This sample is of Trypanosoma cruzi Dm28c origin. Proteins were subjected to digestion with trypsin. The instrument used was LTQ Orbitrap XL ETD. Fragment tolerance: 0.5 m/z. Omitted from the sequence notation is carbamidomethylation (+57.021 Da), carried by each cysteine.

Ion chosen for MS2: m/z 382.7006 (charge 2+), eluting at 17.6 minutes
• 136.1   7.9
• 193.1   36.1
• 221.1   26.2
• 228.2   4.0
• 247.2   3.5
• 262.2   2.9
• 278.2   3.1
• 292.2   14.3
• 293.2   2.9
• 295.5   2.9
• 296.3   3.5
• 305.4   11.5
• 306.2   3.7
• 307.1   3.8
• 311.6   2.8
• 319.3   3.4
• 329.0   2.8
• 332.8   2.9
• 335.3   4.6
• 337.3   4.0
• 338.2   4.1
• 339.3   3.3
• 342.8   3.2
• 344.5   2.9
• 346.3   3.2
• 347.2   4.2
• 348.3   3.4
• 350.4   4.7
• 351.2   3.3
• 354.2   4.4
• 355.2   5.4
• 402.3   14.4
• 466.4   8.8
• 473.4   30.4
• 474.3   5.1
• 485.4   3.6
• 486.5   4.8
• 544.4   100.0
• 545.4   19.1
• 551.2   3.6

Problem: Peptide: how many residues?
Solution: Number of residues: 8.

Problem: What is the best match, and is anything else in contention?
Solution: GYAAPSAK
How sure: confident, 99%

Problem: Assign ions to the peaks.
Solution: 193.1 (a2) | 221.1 (b2) | 292.2 (b3) | 305.4 (y3) | 335.3 (a4) | 402.3 (y4) | 473.4 (y5) | 474.3 (y5 13C) | 544.4 (y6) | 545.4 (y6 13C)

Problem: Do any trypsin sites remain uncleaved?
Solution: None.